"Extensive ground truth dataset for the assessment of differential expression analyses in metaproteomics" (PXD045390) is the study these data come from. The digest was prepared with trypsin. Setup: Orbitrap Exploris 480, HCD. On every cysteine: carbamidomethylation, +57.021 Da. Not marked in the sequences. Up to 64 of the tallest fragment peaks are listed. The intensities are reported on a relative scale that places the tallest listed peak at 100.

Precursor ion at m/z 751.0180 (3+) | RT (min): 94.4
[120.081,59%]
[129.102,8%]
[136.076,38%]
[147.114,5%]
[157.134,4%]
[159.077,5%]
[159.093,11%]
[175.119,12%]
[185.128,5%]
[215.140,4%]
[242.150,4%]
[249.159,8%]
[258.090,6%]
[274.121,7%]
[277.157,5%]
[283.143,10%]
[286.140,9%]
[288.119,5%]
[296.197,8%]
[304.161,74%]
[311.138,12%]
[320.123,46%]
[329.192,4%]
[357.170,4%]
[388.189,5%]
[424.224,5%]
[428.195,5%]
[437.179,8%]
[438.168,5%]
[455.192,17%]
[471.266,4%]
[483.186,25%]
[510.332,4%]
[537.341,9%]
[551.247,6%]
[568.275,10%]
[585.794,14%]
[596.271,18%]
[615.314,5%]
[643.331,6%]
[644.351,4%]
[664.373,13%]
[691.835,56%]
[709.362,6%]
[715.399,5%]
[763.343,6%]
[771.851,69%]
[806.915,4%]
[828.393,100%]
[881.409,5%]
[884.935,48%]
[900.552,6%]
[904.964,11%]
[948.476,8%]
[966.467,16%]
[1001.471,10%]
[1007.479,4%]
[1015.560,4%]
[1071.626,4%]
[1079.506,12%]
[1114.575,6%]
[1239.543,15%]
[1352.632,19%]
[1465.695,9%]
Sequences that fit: {"GDFYILCPDNDVARPVDER": "99%"}
Matched intensity: 72%; Precursor neutral mass: 2250.032 Da; Order taken from the database: G1-F3, P8-D9, N10-D11, V12-R14, P15-D17
Ions assigned:
ion	m/z
imm(F)	120.081
imm(Y)	136.076
y1	175.119
int. YI-CO	249.159
int. CP	258.090
int. LC	274.121
int. YI	277.157
int. FY-CO	283.143
int. DVA	286.140
y2	304.161
int. FY	311.138
b3	320.123
int. FYI	424.224
a4	455.192
y8(2+)	471.266
b4	483.186
a5	568.275
y10(2+)	585.794
b5	596.271
y5	615.314
y12(2+)	691.835
y13-NH3(2+)	763.343
y13(2+)	771.851
y14(2+)	828.393
y15(2+)	884.935
y16(2+)	966.467